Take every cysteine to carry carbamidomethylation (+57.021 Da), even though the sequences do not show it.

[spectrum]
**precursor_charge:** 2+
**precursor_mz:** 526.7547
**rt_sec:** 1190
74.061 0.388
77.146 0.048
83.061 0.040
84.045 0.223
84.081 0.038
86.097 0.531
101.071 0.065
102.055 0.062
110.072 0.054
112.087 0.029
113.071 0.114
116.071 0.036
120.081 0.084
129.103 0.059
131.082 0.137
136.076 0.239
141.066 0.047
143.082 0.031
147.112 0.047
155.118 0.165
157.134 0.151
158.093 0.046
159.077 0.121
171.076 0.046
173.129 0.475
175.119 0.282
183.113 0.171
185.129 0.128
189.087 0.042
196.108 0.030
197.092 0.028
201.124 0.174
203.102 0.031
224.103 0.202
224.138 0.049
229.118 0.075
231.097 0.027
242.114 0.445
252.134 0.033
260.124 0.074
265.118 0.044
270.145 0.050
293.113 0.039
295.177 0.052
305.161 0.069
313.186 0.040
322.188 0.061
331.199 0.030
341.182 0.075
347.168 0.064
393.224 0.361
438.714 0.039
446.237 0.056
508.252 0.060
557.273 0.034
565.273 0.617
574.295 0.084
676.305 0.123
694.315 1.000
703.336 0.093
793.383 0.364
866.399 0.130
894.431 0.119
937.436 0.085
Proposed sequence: ASTVEGDAFR [99%]
Elemental formula: C44H69N13O17; Theoretical neutral mass: 1051.4934 Da; Precursor mass error: +1.3 ppm; Matched intensity: 66%; Bonds covered: 8 of 9; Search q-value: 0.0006; Precursor neutral mass: 1051.495 Da; Termini: one end was not made by the enzyme; Order not shown by the fragments: A1-S2
Annotated peaks: y6 at 694.315 | y5 at 565.273 | int TV-28 at 173.129 | b3-18 at 242.114 | immonium T at 74.061 | y7 at 793.383 | y3 at 393.224 | y1 at 175.119 | immonium E-18 at 84.045 | int TV at 201.124 | int TV-18 at 183.113 | a2 at 131.082 | y6-18 at 676.305 | b2 at 159.077 | y8 at 894.431 | immonium F at 120.081 | b4-18 at 341.182 | int VE at 229.118 | b3 at 260.124 | y2-17 at 305.161 | immonium E at 102.055 | y2 at 322.188 | y4 at 508.252 | b2-18 at 141.066 | int ST-18 at 171.076 | y1-17 at 158.093 | int ST at 189.087 | y8-18^2 at 438.714 | immonium R-17 at 112.087

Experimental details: For digestion, trypsin was used. Precursor fragmentation: HCD.